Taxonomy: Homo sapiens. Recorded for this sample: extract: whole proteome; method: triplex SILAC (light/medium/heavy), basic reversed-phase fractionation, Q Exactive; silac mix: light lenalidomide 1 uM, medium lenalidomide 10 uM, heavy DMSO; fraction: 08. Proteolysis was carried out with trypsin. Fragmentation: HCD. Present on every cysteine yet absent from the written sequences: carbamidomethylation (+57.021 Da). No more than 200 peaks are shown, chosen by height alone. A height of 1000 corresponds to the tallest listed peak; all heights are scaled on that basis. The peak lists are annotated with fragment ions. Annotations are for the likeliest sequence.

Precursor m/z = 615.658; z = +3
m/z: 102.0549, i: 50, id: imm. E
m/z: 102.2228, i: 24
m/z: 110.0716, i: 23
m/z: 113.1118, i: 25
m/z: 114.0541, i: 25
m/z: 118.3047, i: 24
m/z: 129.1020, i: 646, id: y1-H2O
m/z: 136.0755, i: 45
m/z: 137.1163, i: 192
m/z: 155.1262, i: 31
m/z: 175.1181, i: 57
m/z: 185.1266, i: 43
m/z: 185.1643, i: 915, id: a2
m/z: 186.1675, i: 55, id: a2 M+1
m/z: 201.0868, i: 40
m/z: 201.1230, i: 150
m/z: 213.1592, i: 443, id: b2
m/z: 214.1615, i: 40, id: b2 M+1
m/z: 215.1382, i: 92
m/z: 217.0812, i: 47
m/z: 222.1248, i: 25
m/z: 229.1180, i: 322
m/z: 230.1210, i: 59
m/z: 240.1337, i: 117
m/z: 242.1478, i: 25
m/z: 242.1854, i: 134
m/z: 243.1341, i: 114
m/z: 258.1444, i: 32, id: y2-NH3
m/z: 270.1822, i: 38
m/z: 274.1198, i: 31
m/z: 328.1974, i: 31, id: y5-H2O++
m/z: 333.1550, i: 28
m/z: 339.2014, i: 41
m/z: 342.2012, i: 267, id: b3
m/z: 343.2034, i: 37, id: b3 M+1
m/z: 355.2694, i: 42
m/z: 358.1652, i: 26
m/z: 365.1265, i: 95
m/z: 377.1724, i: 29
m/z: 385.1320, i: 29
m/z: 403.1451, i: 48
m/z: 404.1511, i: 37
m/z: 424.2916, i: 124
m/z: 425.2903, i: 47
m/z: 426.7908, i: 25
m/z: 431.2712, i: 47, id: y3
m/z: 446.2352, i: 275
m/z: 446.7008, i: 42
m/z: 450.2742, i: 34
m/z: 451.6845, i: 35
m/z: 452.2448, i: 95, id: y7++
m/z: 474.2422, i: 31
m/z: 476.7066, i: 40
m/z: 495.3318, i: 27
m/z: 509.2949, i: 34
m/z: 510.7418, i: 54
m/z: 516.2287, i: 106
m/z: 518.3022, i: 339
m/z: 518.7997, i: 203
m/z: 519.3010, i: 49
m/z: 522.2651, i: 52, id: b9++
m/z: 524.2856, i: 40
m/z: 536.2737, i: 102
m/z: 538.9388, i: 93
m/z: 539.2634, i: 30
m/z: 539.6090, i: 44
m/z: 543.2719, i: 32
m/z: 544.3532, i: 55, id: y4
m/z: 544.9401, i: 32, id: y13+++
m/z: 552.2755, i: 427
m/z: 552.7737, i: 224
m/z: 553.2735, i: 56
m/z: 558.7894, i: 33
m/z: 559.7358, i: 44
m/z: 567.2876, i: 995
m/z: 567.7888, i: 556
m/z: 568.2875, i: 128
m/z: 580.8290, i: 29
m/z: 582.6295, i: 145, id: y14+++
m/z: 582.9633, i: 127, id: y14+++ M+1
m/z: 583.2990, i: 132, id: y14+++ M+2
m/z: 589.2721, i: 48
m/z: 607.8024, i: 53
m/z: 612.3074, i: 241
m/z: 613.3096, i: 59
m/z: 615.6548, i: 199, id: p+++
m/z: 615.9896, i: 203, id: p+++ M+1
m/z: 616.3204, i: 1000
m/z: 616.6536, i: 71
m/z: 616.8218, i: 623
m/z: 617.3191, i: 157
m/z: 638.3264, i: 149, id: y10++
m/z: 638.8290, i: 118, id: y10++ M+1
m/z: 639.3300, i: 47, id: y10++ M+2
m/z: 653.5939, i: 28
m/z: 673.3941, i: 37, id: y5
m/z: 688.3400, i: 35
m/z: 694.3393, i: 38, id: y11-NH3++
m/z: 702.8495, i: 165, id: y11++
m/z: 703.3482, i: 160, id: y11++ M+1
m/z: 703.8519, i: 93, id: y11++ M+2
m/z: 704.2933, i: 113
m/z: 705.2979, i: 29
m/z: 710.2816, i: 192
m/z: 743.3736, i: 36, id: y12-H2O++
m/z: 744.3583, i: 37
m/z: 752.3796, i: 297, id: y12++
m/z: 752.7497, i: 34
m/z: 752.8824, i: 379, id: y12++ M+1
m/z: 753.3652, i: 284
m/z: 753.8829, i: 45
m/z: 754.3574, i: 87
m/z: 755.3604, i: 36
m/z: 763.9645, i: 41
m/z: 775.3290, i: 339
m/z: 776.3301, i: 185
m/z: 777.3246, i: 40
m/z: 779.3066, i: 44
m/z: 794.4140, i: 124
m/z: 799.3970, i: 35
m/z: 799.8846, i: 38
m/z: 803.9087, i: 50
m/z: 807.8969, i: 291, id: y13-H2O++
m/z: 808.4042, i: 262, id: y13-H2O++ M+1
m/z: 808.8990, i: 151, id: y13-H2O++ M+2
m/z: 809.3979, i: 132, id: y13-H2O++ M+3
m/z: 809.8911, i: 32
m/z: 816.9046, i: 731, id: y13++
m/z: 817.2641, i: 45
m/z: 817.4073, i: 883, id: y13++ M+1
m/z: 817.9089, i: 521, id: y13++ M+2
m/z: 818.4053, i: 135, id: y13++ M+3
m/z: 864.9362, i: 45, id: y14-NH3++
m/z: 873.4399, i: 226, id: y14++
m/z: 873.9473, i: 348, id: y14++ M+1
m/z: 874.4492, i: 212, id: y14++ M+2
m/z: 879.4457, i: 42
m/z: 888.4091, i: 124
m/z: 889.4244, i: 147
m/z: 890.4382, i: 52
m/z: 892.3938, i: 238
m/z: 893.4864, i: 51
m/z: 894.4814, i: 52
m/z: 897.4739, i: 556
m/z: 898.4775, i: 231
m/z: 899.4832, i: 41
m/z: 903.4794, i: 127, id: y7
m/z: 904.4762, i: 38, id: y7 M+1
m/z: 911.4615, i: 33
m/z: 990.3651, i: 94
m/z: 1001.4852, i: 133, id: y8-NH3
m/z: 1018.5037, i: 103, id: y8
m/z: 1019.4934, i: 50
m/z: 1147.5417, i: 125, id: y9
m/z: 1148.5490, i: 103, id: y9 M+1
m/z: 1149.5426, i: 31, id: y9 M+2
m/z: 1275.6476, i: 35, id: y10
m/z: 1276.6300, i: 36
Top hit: VLEVEKEDTEELRQK [high]
Molecular formula: C78H133N21O30
Share of listed intensity explained: 44%
Protein's organism: Homo sapiens
Neutral mass: 1843.952 Da